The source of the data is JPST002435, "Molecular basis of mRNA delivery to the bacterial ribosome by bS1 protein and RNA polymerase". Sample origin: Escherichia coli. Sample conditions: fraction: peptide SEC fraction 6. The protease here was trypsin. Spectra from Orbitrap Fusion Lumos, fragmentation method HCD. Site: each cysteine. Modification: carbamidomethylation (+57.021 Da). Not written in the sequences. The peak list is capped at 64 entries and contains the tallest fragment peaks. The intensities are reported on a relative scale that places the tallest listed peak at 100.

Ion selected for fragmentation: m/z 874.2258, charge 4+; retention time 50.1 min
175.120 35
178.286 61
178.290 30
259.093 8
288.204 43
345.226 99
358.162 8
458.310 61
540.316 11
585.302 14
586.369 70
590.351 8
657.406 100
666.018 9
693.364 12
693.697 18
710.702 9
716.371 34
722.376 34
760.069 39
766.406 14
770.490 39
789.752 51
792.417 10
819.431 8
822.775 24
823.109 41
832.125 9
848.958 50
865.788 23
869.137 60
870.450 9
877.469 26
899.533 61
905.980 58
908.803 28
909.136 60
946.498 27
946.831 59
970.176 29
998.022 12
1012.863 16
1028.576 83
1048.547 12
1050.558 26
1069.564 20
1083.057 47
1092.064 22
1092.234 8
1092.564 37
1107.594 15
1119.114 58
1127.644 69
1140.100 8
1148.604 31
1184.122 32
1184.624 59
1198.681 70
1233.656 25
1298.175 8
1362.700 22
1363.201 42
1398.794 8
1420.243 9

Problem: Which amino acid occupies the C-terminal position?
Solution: Arginine, R.

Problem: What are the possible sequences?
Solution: RAELDGKPVIVCSTGIGGPSTSIAVEELAQLGIR - very strong, 99%

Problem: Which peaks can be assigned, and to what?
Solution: 657.406: y_6+ | 345.226: y_3+ | 1028.576: y_9+ | 1198.681: y_11+ | 586.369: y_5+ | 1127.644: y_10+ | 458.310: y_4+ | 899.533: y_8+ | 909.136: b_27+++ isotope | 1184.624: b_24++ isotope | 946.831: b_28+++ isotope | 905.980: b_18++ | 789.752: b_24+++ | 848.958: b_16++ | 1083.057: b_22-H2O++ | 288.204: y_2+ | 1363.201: b_27++ isotope | 823.109: b_25+++ isotope | 770.490: y_7+ | 1092.564: b_22++ isotope | 175.120: y_1+ | 1184.122: b_24++ | 1148.604: b_23++ | 970.176: b_29+++ | 908.803: b_27+++ | 946.498: b_28+++ | 877.469: b_17++ | 1050.558: b_31+++ | 1233.656: b_25++ | 822.775: b_25+++ | 865.788: b_26+++ | 1092.064: b_22++ | 1362.700: b_27++ | 1069.564: b_32+++ | 1012.863: b_30+++ | 585.302: b_5+ | 998.022: b_20++ | 1048.547: b_21++ | 540.316: b_10++ | 792.417: b_15++ | 1298.175: b_26++ | 358.162: int(ELD) | 1140.100: b_23-NH3++ | 1398.794: y_13+ | 259.093: int(EE)

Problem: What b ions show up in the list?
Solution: b5, b10, b15, b16, b17, b18, b20, b21, b22, b23, b24, b25, b26, b27, b28, b29, b30, b31 and b32.

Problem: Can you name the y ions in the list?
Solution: y1, y2, y3, y4, y5, y6, y7, y8, y9, y10, y11 and y13.

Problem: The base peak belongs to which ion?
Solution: The peak at m/z 657.406 is assigned to y_6+, which represents the last 6 residues (AQLGIR), charge 1+.

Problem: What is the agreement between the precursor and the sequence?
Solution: m/z (calc) = 874.2225; error = +3.7 ppm.